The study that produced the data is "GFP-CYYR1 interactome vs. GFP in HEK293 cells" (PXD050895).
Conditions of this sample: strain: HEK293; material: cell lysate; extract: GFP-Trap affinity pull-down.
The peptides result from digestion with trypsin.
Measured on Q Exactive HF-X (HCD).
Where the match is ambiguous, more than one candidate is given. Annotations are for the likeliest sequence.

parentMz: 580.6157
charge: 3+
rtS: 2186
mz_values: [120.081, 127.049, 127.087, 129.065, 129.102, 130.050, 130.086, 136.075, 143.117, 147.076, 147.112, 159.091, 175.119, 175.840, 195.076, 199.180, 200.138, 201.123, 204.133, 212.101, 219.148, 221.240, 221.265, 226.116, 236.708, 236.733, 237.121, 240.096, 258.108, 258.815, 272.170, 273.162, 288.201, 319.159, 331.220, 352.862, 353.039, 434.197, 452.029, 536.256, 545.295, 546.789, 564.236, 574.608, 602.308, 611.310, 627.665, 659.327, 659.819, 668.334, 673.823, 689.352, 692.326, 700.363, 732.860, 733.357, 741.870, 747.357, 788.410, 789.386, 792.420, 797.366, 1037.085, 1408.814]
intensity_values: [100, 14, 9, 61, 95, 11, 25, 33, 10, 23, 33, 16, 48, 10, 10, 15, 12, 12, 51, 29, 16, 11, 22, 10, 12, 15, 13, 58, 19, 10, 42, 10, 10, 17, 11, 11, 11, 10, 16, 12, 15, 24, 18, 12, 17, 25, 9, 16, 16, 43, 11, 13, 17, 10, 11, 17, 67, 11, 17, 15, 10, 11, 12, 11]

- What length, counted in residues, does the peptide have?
  14 residues in total.

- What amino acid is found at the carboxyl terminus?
  Lysine, i.e. K.

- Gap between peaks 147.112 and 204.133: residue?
  Between the peaks lies a gap of 57.021, matching glycine (G), for which the residue mass is 57.021.

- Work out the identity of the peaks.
  147.112	y1
204.133	y2
319.159	y3
546.789	y9++
611.310	y10++
668.334	y11++
741.870	y12++
258.108	b2
797.366	b13++
129.102	y1-H2O
130.086	y1-NH3
602.308	y10-H2O++
659.327	y11-H2O++
659.819	y11-NH3++
732.860	y12-H2O++
733.357	y12-NH3++
240.096	b2-H2O
574.608	prec-H2O+++
120.081	immonium F

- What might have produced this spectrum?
  EQFNEFRDLNKDGK
Assignment confidence: firm, 99%

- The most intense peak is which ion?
  m/z 120.081 corresponds to immonium F, i.e. the immonium ion of phenylalanine.

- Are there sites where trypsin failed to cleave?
  2 (after R7 and K11).

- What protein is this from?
  Reticulocalbin-1 (RCN1, Q15293), residues 250 to 263.

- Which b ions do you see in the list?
  b2 and b13.